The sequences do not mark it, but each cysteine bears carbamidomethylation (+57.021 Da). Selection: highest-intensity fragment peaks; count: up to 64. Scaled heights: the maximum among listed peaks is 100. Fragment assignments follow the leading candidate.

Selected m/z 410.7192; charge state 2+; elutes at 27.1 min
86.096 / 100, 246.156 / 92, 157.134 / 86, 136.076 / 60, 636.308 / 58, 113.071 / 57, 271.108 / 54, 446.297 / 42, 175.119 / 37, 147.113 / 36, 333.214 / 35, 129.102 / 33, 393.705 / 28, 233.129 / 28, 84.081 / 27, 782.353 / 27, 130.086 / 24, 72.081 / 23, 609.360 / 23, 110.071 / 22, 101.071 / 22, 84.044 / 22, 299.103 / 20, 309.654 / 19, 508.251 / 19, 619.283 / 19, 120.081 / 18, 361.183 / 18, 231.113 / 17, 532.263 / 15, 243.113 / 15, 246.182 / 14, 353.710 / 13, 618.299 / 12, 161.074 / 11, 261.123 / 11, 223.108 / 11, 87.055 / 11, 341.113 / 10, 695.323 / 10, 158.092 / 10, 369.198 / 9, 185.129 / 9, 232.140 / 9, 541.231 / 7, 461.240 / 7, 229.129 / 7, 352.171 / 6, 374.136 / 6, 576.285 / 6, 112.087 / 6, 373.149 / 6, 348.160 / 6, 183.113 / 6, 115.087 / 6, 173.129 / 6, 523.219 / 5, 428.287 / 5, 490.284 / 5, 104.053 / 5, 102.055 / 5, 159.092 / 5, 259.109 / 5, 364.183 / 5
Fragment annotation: immonium Q-NH3 = 84.044; immonium L/I = 86.096; immonium Q = 101.071; immonium R-NH3 = 112.087; immonium F = 120.081; a2 = 157.134; y1-NH3 = 158.092; y1 = 175.119; b2 = 185.129; y2-NH3 = 229.129; y2 = 246.156; y5-H2O^2 = 309.654; y3 = 361.183; y4 = 508.251; y5-H2O = 618.299; y5-NH3 = 619.283; y5 = 636.308
Ranked matches:
#1 AIQFDAR 0.99
Modifications: none; Formula: C36H57N11O11; Calculated monoisotopic mass: 819.4239 Da; Mass error: -0.1 ppm; Intensity explained: 41%; Bond coverage: 5 of 6; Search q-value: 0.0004; Protein match: Pre-mRNA-processing factor 17 (TGME49_265410, A0A125YIT1); Position in protein: 428-434; Protein's organism: Toxoplasma gondii
Likely interfering peptide: GMPYSYYHGR [z=3] - y2 = 232.140; y3 = 369.198; y4 = 532.263; y5 = 695.323; y6 = 782.353

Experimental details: The sample is from Toxoplasma gondii ME49. The sample: strain: ME49; extract: in-gel tryptic digest. Digested with trypsin. The peptides were measured on Orbitrap Eclipse.